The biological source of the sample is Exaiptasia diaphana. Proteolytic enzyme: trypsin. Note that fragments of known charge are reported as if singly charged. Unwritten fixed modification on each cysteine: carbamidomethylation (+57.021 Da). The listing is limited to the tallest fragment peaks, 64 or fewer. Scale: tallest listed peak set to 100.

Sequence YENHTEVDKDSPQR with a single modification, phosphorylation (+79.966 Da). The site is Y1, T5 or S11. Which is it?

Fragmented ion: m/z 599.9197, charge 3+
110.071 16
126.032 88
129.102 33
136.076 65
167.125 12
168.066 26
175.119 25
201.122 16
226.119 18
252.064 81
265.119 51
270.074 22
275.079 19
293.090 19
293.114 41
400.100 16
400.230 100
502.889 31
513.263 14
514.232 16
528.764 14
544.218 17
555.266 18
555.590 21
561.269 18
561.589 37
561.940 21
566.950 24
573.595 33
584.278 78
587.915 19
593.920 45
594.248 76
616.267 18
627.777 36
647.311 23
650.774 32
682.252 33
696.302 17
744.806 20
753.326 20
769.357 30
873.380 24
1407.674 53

YENHTEVDKDS[+79.9663]PQR, with S11 as the site. Putting the modification on S11 matches b10++ at 616.267, y5+ at 682.252 and b7+ at 873.380; putting it on T5 does not. Judged by b2+ at 293.114, y10++ at 627.777 and y5+ at 682.252, the fit is to S11 and not to Y1.

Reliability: 99%
Peak identities:
- y3+, 400.230
- y5-H3PO4+, 584.278
- precursor-NH3+++, 594.248
- imm. Y, 136.076
- y12-H3PO4+, 1407.674
- a2+, 265.119
- precursor-H2O+++, 593.920
- b2+, 293.114
- y10++, 627.777
- y5+, 682.252
- b11-H3PO4++, 650.774
- y1+, 175.119
- b7+, 873.380
- y11-H3PO4++, 647.311
- y12++, 753.326
- y12-NH3++, 744.806
- b10++, 616.267
- int PQ, 226.119
- y11++, 696.302
- b4+, 544.218
- imm. H, 110.071